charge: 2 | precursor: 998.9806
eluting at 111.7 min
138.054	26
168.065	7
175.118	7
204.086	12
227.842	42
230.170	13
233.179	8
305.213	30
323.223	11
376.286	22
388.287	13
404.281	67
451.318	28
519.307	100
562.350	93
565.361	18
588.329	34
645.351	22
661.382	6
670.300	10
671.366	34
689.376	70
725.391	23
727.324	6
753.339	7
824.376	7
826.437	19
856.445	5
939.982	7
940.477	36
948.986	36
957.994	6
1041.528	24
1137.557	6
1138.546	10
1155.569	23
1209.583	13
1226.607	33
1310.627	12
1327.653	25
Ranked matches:
1. [+304.2071]-VDC[+47.9847]TANTNTC[+57.0215]NK[+304.2071], 90%
Calculated mass: 1995.9487 Da; Precursor error: -1.0 ppm; Intensity explained: 53%; Cleavages seen: 11 of 11; Stretches of unproven order: none
Fragment assignments:
m/z 305.213: tag ion
m/z 376.286: a1
m/z 404.281: b1
m/z 451.318: y1
m/z 519.307: b2
m/z 565.361: y2
m/z 670.300: b3
m/z 725.391: y3
m/z 753.339: b4-H2O
m/z 824.376: b5-H2O
m/z 826.437: y4
m/z 940.477: y5
m/z 1041.528: y6
m/z 1137.557: y7-H2O
m/z 1138.546: y7-NH3
m/z 1155.569: y7
m/z 1209.583: y8-NH3
m/z 1226.607: y8
m/z 1310.627: y9-NH3
m/z 1327.653: y9

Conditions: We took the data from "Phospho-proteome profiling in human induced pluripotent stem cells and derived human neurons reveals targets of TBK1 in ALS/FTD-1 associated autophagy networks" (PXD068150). In terms of species, the sample is from Homo sapiens. Sample details: method: TMTpro 18-plex, Orbitrap HCD MS2. Digestion of the proteins employed trypsin. Fragmentation was done with HCD.